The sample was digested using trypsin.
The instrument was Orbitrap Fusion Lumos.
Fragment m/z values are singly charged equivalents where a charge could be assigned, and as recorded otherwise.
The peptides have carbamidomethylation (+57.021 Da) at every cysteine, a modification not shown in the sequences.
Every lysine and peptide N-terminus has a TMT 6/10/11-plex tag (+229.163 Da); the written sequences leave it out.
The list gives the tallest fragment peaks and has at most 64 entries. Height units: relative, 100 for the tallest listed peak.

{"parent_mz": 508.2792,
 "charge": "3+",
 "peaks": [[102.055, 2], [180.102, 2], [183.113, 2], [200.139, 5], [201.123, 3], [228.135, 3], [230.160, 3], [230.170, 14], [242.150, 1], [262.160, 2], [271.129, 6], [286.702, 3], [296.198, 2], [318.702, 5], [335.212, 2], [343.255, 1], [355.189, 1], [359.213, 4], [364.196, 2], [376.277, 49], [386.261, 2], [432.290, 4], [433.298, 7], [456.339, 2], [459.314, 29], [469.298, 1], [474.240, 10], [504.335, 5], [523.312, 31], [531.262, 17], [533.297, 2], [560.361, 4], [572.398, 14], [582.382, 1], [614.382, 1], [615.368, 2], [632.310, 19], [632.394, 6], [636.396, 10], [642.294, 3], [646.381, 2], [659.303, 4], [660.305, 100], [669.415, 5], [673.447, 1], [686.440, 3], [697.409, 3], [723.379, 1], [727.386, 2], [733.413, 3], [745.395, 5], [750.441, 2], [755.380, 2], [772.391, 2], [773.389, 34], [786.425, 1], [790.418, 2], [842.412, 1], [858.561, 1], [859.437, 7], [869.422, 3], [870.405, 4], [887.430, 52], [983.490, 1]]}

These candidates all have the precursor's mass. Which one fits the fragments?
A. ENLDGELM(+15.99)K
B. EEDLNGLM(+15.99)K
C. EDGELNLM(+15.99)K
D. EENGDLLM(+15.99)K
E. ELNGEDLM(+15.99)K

(C)
Count the b and y ions that match: 7 for A, 7 for B, 12 for C, 7 for D and 8 for E.

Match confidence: very high, 99%
Fragment assignments: 376.277 y1, 523.312 y2, 262.160 y2++, 636.396 y3, 318.702 y3++, 750.441 y4, 359.213 b1, 474.240 b2, 531.262 b3, 660.305 b4, 773.389 b5, 887.430 b6, 459.314 y2-CH4SO, 230.160 y2-CH4SO++, 572.398 y3-CH4SO, 286.702 y3-CH4SO++, 686.440 y4-CH4SO, 733.413 y4-NH3, 642.294 b4-H2O, 755.380 b5-H2O, 869.422 b6-H2O, 870.405 b6-NH3, 983.490 b7-NH3, 632.310 a4, 745.395 a5, 859.437 a6, 200.139 internal LN-CO, 228.135 internal LN, 102.055 imm. E, 230.170 whole tag